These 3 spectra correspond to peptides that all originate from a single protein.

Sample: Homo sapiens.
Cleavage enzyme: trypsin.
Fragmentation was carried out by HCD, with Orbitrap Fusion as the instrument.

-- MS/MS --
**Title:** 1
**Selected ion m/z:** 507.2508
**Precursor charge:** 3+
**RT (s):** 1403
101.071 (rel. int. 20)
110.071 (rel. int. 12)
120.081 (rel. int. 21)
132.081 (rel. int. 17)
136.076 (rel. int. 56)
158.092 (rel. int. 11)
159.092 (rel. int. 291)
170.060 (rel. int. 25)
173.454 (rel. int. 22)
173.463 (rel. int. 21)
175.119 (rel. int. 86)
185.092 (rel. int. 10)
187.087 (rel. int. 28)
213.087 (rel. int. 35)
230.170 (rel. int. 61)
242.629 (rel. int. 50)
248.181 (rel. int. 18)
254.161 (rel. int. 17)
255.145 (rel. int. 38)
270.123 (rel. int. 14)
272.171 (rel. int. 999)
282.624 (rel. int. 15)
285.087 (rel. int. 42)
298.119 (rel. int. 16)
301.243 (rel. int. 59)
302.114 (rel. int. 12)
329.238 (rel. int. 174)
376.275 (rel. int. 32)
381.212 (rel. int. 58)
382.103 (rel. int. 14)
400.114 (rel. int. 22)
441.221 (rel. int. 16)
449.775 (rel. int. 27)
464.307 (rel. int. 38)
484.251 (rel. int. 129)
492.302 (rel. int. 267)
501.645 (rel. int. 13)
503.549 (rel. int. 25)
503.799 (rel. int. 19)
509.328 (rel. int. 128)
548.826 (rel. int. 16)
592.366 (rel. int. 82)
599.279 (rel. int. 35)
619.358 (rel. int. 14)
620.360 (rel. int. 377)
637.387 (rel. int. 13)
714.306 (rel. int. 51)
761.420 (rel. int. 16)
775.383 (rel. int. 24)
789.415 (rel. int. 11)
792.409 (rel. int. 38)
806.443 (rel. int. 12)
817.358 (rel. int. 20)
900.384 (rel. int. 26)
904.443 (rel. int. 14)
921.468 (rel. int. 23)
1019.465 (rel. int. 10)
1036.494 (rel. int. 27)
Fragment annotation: 175.119 -> y1 +R; 272.171 -> y2 +P; 484.251 -> y4 +PD; 242.629 -> y4++; 599.279 -> y5 +D; 714.306 -> y6 +D; 900.384 -> y7 +W; 329.238 -> b1 +(+229.16)-V; 492.302 -> b2 +Y; 620.360 -> b3 +Q; 806.443 -> b4 +W; 921.468 -> b5 +D; 1036.494 -> b6 +D; 158.092 -> y1-NH3; 254.161 -> y2-H2O; 255.145 -> y2-NH3; 789.415 -> b4-NH3; 904.443 -> b5-NH3; 1019.465 -> b6-NH3; 301.243 -> a1; 464.307 -> a2; 592.366 -> a3; 185.092 -> DP-CO internal; 213.087 -> DP internal; 302.114 -> WD internal; 101.071 -> immonium Q; 136.076 -> immonium Y; 159.092 -> immonium W; 230.170 -> cleaved tag
Matches:
- (+229.16)-VYQWDDPDPR (0.99)

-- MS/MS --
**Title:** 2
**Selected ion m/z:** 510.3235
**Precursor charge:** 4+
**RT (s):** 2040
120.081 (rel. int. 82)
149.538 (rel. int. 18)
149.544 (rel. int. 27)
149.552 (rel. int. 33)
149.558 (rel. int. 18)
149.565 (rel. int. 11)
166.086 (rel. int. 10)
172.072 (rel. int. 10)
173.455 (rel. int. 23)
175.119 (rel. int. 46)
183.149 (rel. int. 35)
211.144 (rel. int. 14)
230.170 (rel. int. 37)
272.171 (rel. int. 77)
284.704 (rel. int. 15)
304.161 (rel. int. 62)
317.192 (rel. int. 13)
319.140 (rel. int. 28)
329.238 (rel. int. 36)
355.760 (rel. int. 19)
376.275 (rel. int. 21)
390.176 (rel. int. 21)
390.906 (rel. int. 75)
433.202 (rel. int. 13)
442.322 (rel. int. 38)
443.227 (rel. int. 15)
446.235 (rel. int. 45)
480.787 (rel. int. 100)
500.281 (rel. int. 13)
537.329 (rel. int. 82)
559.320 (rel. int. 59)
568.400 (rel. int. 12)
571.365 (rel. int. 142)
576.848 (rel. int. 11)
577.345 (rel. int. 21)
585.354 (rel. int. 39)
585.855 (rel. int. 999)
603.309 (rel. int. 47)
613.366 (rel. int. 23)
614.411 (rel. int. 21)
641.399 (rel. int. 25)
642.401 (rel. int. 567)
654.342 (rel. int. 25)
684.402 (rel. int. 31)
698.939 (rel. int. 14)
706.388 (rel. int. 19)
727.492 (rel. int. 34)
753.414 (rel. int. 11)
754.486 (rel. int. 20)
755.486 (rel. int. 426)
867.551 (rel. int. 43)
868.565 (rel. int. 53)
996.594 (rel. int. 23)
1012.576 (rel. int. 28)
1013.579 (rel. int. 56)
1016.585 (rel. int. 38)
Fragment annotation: 175.119 -> y1 +R; 304.161 -> y2 +E; 433.202 -> y3 +E; 603.309 -> y5 +GL; 480.787 -> y6++ +K(+229.16); 537.329 -> y7++ +L; 585.855 -> y8++ +P; 390.906 -> y8+++; 698.939 -> y10++ +LL; 329.238 -> b1 +(+229.16)-V; 442.322 -> b2 +L; 571.365 -> b3 +E; 642.401 -> b4 +A; 755.486 -> b5 +L; 868.565 -> b6 +L; 576.848 -> y8-H2O++; 577.345 -> y8-NH3++; 614.411 -> a4; 727.492 -> a5; 183.149 -> LP-CO internal; 211.144 -> LP internal; 568.400 -> PLK(+229.16) internal; 867.551 -> PLK(+229.16)GLE internal; 230.170 -> cleaved tag
Matches:
- (+229.16)-VLEALLPLK(+229.16)GLEER (0.99)

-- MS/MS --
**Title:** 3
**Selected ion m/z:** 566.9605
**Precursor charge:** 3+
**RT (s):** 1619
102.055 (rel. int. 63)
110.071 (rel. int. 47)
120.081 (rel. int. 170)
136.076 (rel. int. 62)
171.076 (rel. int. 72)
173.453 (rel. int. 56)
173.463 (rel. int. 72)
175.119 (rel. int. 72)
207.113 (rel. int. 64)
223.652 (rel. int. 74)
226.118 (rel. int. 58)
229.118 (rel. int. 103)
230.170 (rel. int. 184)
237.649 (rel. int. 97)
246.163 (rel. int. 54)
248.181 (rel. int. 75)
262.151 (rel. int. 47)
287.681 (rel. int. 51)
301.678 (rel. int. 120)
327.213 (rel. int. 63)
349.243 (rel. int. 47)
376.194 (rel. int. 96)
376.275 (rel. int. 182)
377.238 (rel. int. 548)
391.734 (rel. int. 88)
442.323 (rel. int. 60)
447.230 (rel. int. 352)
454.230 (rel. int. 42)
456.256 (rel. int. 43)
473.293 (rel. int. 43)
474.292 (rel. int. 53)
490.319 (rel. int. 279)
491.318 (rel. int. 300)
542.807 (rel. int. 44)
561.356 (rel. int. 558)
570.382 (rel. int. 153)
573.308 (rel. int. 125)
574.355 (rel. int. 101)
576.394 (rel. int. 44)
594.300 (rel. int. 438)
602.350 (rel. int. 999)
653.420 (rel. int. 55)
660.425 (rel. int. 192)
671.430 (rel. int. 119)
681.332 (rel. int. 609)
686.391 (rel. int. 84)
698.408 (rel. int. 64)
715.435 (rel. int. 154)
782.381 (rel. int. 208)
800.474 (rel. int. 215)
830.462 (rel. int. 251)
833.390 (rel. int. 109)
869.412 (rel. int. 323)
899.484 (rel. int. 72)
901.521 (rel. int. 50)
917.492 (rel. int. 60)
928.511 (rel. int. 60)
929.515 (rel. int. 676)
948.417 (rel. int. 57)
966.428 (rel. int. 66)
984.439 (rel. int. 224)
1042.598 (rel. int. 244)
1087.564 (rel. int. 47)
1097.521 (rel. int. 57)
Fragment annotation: 175.119 -> y1 +R; 262.151 -> y2 +S; 376.194 -> y3 +N; 447.230 -> y4 +A; 594.300 -> y5 +F; 681.332 -> y6 +S; 782.381 -> y7 +T; 869.412 -> y8 +S; 984.439 -> y9 +D; 1097.521 -> y10 +L; 377.238 -> b1 +(+229.16)-F; 474.292 -> b2 +P; 602.350 -> b3 +Q; 715.435 -> b4 +L; 830.462 -> b5 +D; 917.492 -> b6 +S; 966.428 -> y9-H2O; 698.408 -> b4-NH3; 899.484 -> b6-H2O; 1087.564 -> b8-H2O; 349.243 -> a1; 574.355 -> a3; 226.118 -> PQ internal; 229.118 -> LD internal; 454.230 -> PQLD internal; 120.081 -> immonium F; 230.170 -> cleaved tag
Matches:
- (+229.16)-FPQLDSTSFANSR (0.99)

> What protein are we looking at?
Fatty acid synthase (FASN, P49327).